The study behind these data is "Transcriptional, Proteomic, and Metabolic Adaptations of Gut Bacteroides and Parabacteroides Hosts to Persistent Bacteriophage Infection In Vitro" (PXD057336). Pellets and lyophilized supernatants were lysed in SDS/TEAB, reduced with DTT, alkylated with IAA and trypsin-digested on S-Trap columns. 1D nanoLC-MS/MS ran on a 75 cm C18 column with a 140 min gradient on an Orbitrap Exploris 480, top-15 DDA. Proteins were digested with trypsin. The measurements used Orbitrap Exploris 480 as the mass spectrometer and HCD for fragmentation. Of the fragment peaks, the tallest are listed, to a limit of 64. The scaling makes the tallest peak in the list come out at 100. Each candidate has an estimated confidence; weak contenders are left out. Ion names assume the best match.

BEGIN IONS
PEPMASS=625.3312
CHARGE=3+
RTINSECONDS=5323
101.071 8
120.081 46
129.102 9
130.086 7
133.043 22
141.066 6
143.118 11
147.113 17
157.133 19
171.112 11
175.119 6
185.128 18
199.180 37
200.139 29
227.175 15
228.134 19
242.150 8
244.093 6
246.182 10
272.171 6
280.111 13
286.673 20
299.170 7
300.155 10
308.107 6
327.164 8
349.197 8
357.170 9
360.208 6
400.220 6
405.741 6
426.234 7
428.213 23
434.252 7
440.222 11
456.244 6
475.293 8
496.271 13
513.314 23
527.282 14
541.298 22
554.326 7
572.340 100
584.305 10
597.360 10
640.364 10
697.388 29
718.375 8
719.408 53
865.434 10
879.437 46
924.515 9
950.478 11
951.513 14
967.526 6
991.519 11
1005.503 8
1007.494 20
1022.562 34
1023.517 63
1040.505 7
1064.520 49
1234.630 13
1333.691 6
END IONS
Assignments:
147.113  y1
246.182  y2
572.340  y5
286.673  y5++
719.408  y6
360.208  y6++
879.437  y7
440.222  y7++
950.478  y8
1007.494  y9
1064.520  y10
1234.630  y12
1333.691  y13
185.128  b2
300.155  b3
428.213  b5
541.298  b6
640.364  b7
697.388  b8
924.515  b11
129.102  y1-H2O
130.086  y1-NH3
554.326  y5-H2O
157.133  a2
400.220  a5
143.118  int. GI-CO
171.112  int. GI
200.139  int. QV-CO
228.134  int. QV
242.150  int. AGI
244.093  int. DAG
280.111  int. C(+57.02)F-CO
299.170  int. LGGA
308.107  int. C(+57.02)F
327.164  int. PTQ
426.234  int. PTQV
101.071  imm(Q)
120.081  imm(F)
133.043  imm(C(cam))
Putative peptide: IADAGIVGLGGAC(+57.02)FPTQVK (confident)
Formula: C83H136N22O25S | Backbone bonds with an ion: 14 of 18 | Residues the ladder does not order: I1-A2, A4-G5, P15-Q17